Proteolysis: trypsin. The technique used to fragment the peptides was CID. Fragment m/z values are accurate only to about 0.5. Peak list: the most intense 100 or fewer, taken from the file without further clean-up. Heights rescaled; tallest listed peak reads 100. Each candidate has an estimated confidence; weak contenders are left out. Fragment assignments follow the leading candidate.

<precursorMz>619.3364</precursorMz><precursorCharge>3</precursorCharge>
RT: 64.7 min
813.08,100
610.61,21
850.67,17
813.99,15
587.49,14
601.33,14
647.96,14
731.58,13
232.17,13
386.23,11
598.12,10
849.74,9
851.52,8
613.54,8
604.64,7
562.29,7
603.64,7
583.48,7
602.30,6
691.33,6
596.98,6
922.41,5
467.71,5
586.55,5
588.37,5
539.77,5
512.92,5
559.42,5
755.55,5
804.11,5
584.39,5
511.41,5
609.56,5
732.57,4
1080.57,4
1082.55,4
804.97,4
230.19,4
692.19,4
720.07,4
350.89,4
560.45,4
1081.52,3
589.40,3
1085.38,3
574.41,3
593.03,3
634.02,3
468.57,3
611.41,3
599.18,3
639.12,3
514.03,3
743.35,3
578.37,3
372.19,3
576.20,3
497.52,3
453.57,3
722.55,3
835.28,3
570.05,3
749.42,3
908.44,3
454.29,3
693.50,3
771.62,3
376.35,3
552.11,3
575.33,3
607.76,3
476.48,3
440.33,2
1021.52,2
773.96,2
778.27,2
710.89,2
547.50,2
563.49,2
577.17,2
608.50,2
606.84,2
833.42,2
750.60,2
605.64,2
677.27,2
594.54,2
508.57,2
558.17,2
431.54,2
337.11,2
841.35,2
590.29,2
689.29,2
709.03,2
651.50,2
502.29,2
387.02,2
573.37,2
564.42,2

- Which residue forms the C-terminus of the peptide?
  Arginine (R).

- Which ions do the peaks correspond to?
  232.17 = y2 +GR, 562.29 = y6, 691.33 = y7 +E, 778.27 = y8 +S, 835.28 = y9 +G, 922.41 = y10 +S, 1085.38 = y11 +Y, 587.49 = b1 +[TMT6plex]-K[TMT6plex], 771.62 = b3 +LA, 386.23 = b3^2, 647.96 = b8^2, 813.08 = b12^2, 559.42 = a1, 588.37 = b1 13C

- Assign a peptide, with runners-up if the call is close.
  [TMT6plex]-K[TMT6plex]LAYSGSESGADGR
Match confidence: 99%

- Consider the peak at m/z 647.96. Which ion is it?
  Assignment for m/z 647.96: b8^2, i.e. the first 8 residues (KLAYSGSE), charge 2+.

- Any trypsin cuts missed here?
  Number missed: 1, directly after K1.